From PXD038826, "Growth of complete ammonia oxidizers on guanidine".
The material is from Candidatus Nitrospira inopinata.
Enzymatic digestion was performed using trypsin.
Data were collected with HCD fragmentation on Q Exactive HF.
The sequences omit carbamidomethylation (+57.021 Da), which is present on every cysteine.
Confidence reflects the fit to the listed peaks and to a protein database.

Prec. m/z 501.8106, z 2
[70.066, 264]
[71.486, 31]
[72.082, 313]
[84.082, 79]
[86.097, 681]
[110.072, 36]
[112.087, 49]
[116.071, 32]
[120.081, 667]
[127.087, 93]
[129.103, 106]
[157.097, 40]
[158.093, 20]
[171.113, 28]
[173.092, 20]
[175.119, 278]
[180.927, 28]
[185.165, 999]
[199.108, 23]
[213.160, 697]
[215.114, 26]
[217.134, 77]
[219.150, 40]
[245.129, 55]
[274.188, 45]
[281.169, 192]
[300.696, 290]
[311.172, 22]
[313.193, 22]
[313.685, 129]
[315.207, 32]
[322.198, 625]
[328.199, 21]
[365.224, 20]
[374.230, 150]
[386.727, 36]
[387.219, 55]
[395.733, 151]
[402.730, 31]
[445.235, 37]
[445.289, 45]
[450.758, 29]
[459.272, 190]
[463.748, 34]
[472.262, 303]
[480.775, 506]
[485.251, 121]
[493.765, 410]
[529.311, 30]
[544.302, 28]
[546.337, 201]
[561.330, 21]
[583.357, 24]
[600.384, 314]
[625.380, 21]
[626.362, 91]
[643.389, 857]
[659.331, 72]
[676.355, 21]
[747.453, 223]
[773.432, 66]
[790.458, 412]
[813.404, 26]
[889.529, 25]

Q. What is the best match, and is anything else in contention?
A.
1) LVFPTK[Carbamyl]VR	90%

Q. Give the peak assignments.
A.
70.066 → immonium P
72.082 → immonium V
86.097 → immonium L/I
112.087 → immonium R-NH3
120.081 → immonium F
158.093 → y1-NH3
171.113 → internal PT-CO
175.119 → y1
185.165 → a2
199.108 → internal PT
213.160 → b2
217.134 → internal FP-CO
245.129 → internal FP
274.188 → y2
313.193 → y5-H2O^2
313.685 → y5-NH3^2
322.198 → y5^2
386.727 → y6-H2O^2
387.219 → y6-NH3^2
395.733 → y6^2
445.289 → y3
529.311 → y4-NH3
546.337 → y4
625.380 → y5-H2O
626.362 → y5-NH3
643.389 → y5
773.432 → y6-NH3
790.458 → y6
889.529 → y7